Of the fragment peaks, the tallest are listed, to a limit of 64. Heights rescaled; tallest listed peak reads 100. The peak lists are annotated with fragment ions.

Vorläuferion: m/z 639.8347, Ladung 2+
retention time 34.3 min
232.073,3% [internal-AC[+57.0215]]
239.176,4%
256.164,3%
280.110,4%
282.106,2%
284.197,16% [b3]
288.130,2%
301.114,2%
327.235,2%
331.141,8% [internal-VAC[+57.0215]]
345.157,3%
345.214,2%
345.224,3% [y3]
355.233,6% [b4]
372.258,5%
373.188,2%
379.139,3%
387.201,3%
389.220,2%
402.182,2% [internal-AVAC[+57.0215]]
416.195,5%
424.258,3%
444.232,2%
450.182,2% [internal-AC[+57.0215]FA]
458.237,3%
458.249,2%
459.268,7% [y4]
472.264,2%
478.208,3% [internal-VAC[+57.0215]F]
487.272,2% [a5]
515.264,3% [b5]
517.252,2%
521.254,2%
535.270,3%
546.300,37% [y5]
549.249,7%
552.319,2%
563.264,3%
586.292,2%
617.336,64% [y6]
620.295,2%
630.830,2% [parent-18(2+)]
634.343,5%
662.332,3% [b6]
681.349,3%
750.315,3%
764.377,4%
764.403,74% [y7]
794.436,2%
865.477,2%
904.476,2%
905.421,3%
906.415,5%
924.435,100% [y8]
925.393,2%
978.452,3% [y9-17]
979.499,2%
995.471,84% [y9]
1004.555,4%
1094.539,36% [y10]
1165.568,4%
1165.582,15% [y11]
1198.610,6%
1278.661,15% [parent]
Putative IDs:
* IAVAC[+57.0215]FASNVAR - near certain, 99%
Mods: carbamidomethylation on C5 | Chemical formula: C55H91N17O16S | Monoisotopic mass: 1277.6550 Da | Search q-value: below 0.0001 | Organism: Caulobacter vibrioides

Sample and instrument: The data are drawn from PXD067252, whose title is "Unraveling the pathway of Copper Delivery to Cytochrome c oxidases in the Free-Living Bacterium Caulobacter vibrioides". Origin (species): Caulobacter vibrioides NA1000. The sample: strain: NA1000; material: whole cells. Protein cleavage by trypsin. Spectra were acquired on timsTOF Pro.